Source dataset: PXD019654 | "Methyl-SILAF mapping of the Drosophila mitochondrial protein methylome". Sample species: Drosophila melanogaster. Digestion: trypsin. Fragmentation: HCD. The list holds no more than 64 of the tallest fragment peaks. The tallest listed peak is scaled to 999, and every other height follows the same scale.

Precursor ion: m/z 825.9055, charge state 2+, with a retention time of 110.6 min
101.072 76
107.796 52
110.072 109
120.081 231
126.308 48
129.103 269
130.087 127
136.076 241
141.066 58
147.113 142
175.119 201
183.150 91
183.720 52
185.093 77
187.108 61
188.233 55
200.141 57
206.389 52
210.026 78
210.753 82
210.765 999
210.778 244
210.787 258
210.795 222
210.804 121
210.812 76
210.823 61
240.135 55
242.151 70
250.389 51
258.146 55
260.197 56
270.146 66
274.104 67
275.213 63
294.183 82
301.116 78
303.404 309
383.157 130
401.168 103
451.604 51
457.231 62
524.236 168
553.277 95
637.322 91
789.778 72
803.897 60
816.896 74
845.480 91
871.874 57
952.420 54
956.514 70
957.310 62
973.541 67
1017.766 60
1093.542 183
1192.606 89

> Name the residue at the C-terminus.
The residue is lysine (K).

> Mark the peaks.
129.103: y1-H2O | 120.081: imm(F) | 1093.542: y9 | 524.236: y4 | 147.113: y1 | 130.087: y1-NH3 | 637.322: y5 | 1192.606: y10 | 294.183: y2 | 101.072: imm(Q) | 816.896: p-H2O++ | 274.104: b3 | 141.066: b2-H2O

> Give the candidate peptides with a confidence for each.
GTDGQVIDEVIN(+0.98)DFK
Conf.: 95%

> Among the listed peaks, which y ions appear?
y1, y2, y4, y5, y9 and y10.

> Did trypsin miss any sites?
No missed sites.

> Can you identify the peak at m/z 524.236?
The annotation at m/z 524.236 is y4, which stands for the last 4 residues (NDFK), charge 1+.